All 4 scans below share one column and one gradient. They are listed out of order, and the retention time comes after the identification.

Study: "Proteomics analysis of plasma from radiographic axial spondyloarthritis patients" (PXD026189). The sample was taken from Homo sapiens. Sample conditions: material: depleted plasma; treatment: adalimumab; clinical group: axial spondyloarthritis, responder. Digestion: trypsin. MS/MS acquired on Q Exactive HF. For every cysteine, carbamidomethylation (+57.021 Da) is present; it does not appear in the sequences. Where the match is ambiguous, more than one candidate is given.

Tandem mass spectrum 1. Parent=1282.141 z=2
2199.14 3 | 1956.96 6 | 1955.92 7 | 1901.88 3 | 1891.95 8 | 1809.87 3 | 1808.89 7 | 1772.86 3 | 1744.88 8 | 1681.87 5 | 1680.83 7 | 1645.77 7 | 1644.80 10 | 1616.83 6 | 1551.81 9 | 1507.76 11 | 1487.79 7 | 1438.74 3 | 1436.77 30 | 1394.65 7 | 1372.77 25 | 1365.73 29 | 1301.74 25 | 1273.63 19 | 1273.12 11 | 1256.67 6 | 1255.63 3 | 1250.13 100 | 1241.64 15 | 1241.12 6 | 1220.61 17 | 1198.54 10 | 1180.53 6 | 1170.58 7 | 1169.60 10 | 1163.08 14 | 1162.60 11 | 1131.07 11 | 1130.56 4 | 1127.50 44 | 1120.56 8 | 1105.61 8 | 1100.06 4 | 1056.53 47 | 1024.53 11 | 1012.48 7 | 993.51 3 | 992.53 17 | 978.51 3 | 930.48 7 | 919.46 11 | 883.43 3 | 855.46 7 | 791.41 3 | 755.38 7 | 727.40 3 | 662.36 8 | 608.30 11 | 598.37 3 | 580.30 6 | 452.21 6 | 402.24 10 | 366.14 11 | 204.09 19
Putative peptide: (pyro)-QKPDGVFQEDAPVIHQEM(ox)IGGLR
Reliability: firm
Other candidates: n/a
Labelled peaks:
2199.14 3 (unassigned) | 1956.96 6 (unassigned) | 1955.92 7 (unassigned) | 1901.88 3 (b17) | 1891.95 8 (unassigned) | 1809.87 3 (unassigned) | 1808.89 7 (y16) | 1772.86 3 (b16) | 1744.88 8 (unassigned) | 1681.87 5 (unassigned) | 1680.83 7 (y15) | 1645.77 7 (unassigned) | 1644.80 10 (b15) | 1616.83 6 (unassigned) | 1551.81 9 (y14) | 1507.76 11 (b14) | 1487.79 7 (unassigned) | 1438.74 3 (unassigned) | 1436.77 30 (y13) | 1394.65 7 (b13) | 1372.77 25 (y13-CH4SO) | 1365.73 29 (y12) | 1301.74 25 (y12-CH4SO) | 1273.63 19 (parent-NH3^2) | 1273.12 11 (parent-H2O^2) | 1256.67 6 (unassigned) | 1255.63 3 (unassigned) | 1250.13 100 (parent-CH4SO^2) | 1241.64 15 (unassigned) | 1241.12 6 (unassigned) | 1220.61 17 (unassigned) | 1198.54 10 (b11) | 1180.53 6 (b11-H2O) | 1170.58 7 (unassigned) | 1169.60 10 (y10) | 1163.08 14 (unassigned) | 1162.60 11 (unassigned) | 1131.07 11 (unassigned) | 1130.56 4 (unassigned) | 1127.50 44 (b10) | 1120.56 8 (unassigned) | 1105.61 8 (y10-CH4SO) | 1100.06 4 (unassigned) | 1056.53 47 (y9) | 1024.53 11 (unassigned) | 1012.48 7 (b9) | 993.51 3 (unassigned) | 992.53 17 (y9-CH4SO) | 978.51 3 (unassigned) | 930.48 7 (unassigned) | 919.46 11 (y8) | 883.43 3 (b8) | 855.46 7 (unassigned) | 791.41 3 (y7) | 755.38 7 (b7) | 727.40 3 (unassigned) | 662.36 8 (y6) | 608.30 11 (b6) | 598.37 3 (y6-CH4SO) | 580.30 6 (unassigned) | 452.21 6 (b4) | 402.24 10 (y4) | 366.14 11 (unassigned) | 204.09 19 (unassigned)
Recorded at 63.4 min

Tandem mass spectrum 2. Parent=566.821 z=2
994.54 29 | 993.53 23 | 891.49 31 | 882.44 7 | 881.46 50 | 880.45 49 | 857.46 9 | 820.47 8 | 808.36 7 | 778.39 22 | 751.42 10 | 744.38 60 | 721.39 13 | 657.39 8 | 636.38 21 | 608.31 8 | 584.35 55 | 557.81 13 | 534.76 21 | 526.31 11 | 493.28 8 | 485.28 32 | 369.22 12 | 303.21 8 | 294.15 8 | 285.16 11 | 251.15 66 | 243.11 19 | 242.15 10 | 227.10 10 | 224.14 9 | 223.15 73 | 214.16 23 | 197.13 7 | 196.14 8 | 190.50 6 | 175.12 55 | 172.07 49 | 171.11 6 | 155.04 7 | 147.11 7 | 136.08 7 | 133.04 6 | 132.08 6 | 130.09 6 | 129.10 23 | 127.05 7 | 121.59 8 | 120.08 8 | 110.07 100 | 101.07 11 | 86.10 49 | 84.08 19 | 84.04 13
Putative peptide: QLAVLDKAM(ox)K
Reliability: good
Other candidates: n/a
Labelled peaks:
994.54 29 (unassigned) | 993.53 23 (unassigned) | 891.49 31 (y8) | 882.44 7 (unassigned) | 881.46 50 (unassigned) | 880.45 49 (unassigned) | 857.46 9 (unassigned) | 820.47 8 (y7) | 808.36 7 (unassigned) | 778.39 22 (unassigned) | 751.42 10 (unassigned) | 744.38 60 (unassigned) | 721.39 13 (y6) | 657.39 8 (y6-CH4SO) | 636.38 21 (unassigned) | 608.31 8 (y5) | 584.35 55 (unassigned) | 557.81 13 (parent-H2O^2) | 534.76 21 (unassigned) | 526.31 11 (unassigned) | 493.28 8 (y4) | 485.28 32 (unassigned) | 369.22 12 (unassigned) | 303.21 8 (unassigned) | 294.15 8 (y2) | 285.16 11 (unassigned) | 251.15 66 (unassigned) | 243.11 19 (unassigned) | 242.15 10 (b2) | 227.10 10 (unassigned) | 224.14 9 (b2-H2O) | 223.15 73 (unassigned) | 214.16 23 (a2) | 197.13 7 (unassigned) | 196.14 8 (unassigned) | 190.50 6 (unassigned) | 175.12 55 (unassigned) | 172.07 49 (unassigned) | 171.11 6 (unassigned) | 155.04 7 (unassigned) | 147.11 7 (y1) | 136.08 7 (unassigned) | 133.04 6 (unassigned) | 132.08 6 (unassigned) | 130.09 6 (y1-NH3) | 129.10 23 (y1-H2O) | 127.05 7 (unassigned) | 121.59 8 (unassigned) | 120.08 8 (unassigned) | 110.07 100 (unassigned) | 101.07 11 (a1) | 86.10 49 (imm. L/I) | 84.08 19 (imm. K-NH3) | 84.04 13 (imm. Q-NH3)
Recorded at 25.1 min

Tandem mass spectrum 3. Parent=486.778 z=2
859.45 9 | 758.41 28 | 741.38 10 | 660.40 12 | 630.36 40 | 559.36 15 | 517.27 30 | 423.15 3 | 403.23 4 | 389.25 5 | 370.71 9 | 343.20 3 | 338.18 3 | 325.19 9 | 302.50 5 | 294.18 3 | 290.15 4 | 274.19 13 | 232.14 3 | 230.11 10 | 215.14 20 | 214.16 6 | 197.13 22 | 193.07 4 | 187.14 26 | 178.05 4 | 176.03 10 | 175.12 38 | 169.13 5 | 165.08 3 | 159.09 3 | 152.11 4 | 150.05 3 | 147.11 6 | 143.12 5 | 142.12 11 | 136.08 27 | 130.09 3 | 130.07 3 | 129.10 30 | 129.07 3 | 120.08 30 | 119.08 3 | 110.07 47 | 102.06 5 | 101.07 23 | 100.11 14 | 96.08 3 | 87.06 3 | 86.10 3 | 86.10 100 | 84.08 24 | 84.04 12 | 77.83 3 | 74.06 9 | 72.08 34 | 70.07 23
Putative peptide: LTQLNLDR
Reliability: firm
Other candidates: n/a
Labelled peaks:
859.45 9 (y7) | 758.41 28 (y6) | 741.38 10 (y6-NH3) | 660.40 12 (unassigned) | 630.36 40 (y5) | 559.36 15 (unassigned) | 517.27 30 (y4) | 423.15 3 (unassigned) | 403.23 4 (y3) | 389.25 5 (unassigned) | 370.71 9 (y6-H2O^2) | 343.20 3 (b3) | 338.18 3 (unassigned) | 325.19 9 (b3-H2O) | 302.50 5 (unassigned) | 294.18 3 (unassigned) | 290.15 4 (y2) | 274.19 13 (unassigned) | 232.14 3 (unassigned) | 230.11 10 (int TQ) | 215.14 20 (b2) | 214.16 6 (unassigned) | 197.13 22 (b2-H2O) | 193.07 4 (unassigned) | 187.14 26 (a2) | 178.05 4 (unassigned) | 176.03 10 (unassigned) | 175.12 38 (y1) | 169.13 5 (unassigned) | 165.08 3 (unassigned) | 159.09 3 (unassigned) | 152.11 4 (unassigned) | 150.05 3 (unassigned) | 147.11 6 (unassigned) | 143.12 5 (unassigned) | 142.12 11 (unassigned) | 136.08 27 (unassigned) | 130.09 3 (unassigned) | 130.07 3 (unassigned) | 129.10 30 (unassigned) | 129.07 3 (unassigned) | 120.08 30 (unassigned) | 119.08 3 (unassigned) | 110.07 47 (unassigned) | 102.06 5 (unassigned) | 101.07 23 (imm. Q) | 100.11 14 (unassigned) | 96.08 3 (unassigned) | 87.06 3 (imm. N) | 86.10 3 (unassigned) | 86.10 100 (imm. L/I) | 84.08 24 (unassigned) | 84.04 12 (imm. Q-NH3) | 77.83 3 (unassigned) | 74.06 9 (imm. T) | 72.08 34 (unassigned) | 70.07 23 (unassigned)
Recorded at 37.7 min

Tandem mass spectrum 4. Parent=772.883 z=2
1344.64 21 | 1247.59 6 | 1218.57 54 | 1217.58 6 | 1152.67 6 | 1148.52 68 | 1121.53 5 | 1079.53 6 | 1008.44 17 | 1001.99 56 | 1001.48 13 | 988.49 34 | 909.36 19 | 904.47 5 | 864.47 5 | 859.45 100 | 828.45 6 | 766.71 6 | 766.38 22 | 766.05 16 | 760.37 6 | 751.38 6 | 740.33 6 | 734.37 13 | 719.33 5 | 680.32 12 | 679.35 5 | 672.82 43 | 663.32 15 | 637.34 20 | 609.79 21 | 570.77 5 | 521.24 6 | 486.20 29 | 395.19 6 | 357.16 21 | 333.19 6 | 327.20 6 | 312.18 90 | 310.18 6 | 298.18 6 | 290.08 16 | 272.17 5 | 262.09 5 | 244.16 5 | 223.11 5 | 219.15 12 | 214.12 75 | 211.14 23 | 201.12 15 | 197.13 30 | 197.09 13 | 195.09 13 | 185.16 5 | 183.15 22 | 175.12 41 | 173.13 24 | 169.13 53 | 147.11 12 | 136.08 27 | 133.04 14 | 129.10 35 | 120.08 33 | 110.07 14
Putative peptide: SLPVCEPVCGLSAR
Reliability: firm
Other candidates: n/a
Labelled peaks:
1344.64 21 (y12) | 1247.59 6 (y11) | 1218.57 54 (unassigned) | 1217.58 6 (unassigned) | 1152.67 6 (unassigned) | 1148.52 68 (y10) | 1121.53 5 (unassigned) | 1079.53 6 (unassigned) | 1008.44 17 (unassigned) | 1001.99 56 (unassigned) | 1001.48 13 (unassigned) | 988.49 34 (y9) | 909.36 19 (unassigned) | 904.47 5 (unassigned) | 864.47 5 (unassigned) | 859.45 100 (y8) | 828.45 6 (unassigned) | 766.71 6 (unassigned) | 766.38 22 (unassigned) | 766.05 16 (unassigned) | 760.37 6 (unassigned) | 751.38 6 (unassigned) | 740.33 6 (unassigned) | 734.37 13 (unassigned) | 719.33 5 (unassigned) | 680.32 12 (unassigned) | 679.35 5 (unassigned) | 672.82 43 (y12^2) | 663.32 15 (y6) | 637.34 20 (unassigned) | 609.79 21 (unassigned) | 570.77 5 (unassigned) | 521.24 6 (unassigned) | 486.20 29 (int PVCE) | 395.19 6 (unassigned) | 357.16 21 (int PVC) | 333.19 6 (y3) | 327.20 6 (unassigned) | 312.18 90 (unassigned) | 310.18 6 (unassigned) | 298.18 6 (b3) | 290.08 16 (unassigned) | 272.17 5 (unassigned) | 262.09 5 (unassigned) | 244.16 5 (unassigned) | 223.11 5 (unassigned) | 219.15 12 (unassigned) | 214.12 75 (unassigned) | 211.14 23 (unassigned) | 201.12 15 (b2) | 197.13 30 (unassigned) | 197.09 13 (unassigned) | 195.09 13 (unassigned) | 185.16 5 (unassigned) | 183.15 22 (unassigned) | 175.12 41 (y1) | 173.13 24 (a2) | 169.13 53 (unassigned) | 147.11 12 (unassigned) | 136.08 27 (unassigned) | 133.04 14 (imm. C(cam)) | 129.10 35 (unassigned) | 120.08 33 (unassigned) | 110.07 14 (unassigned)
Recorded at 55.1 min